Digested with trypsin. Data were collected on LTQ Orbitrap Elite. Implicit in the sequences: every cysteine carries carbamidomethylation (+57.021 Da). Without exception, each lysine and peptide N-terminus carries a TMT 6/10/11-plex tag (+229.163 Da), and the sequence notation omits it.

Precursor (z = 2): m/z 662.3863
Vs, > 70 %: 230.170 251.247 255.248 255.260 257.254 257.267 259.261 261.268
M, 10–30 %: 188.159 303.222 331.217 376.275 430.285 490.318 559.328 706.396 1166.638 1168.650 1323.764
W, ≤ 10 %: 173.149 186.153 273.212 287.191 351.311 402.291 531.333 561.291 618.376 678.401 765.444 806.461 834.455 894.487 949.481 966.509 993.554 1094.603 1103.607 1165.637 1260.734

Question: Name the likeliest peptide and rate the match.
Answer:
* TVEFQNK, probability 99%

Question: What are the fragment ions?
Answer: 376.275 = y1, 490.318 = y2, 618.376 = y3, 765.444 = y4, 894.487 = y5, 993.554 = y6, 331.217 = b1, 430.285 = b2, 559.328 = b3, 706.396 = b4, 834.455 = b5, 303.222 = a1, 402.291 = a2, 531.333 = a3, 678.401 = a4, 806.461 = a5, 1323.764 = precursor, 230.170 = tag ion

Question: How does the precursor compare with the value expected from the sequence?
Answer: Theoretical m/z 662.3873; mass error -1.5 ppm.

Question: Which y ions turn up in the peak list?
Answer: y1, y2, y3, y4, y5 and y6.

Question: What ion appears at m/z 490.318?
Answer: What appears at m/z 490.318 is y2, namely the last 2 residues (NK), charge 1+.

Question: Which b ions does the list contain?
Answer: b1, b2, b3, b4 and b5.